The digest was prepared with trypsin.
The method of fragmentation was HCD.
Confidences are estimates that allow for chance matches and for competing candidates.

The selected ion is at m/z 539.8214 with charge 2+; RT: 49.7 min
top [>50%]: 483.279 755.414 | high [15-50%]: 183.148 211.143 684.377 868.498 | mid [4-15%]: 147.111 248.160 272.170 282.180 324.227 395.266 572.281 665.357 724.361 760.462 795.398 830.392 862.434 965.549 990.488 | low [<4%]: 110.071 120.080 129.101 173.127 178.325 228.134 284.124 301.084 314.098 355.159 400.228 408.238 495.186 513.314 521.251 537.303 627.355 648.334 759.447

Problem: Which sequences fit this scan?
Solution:
#1 IPLAGNLQPR | 99%

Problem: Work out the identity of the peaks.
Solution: 272.17 is y2 | 400.23 is y3 | 513.31 is y4 | 627.36 is y5 | 684.38 is y6 | 755.41 is y7 | 868.50 is y8 | 965.55 is y9 | 483.28 is y9²⁺ | 211.14 is b2 | 324.23 is b3 | 395.27 is b4 | 183.15 is a2 | 228.13 is int. NL | 282.18 is int. PLA

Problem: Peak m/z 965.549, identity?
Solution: The signal at m/z 965.549 corresponds to y9, namely the last 9 residues (PLAGNLQPR), charge 1+.

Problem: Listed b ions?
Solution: b2, b3 and b4.

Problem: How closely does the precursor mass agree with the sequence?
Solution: Error -1.1 ppm vs. calculated m/z 539.8220.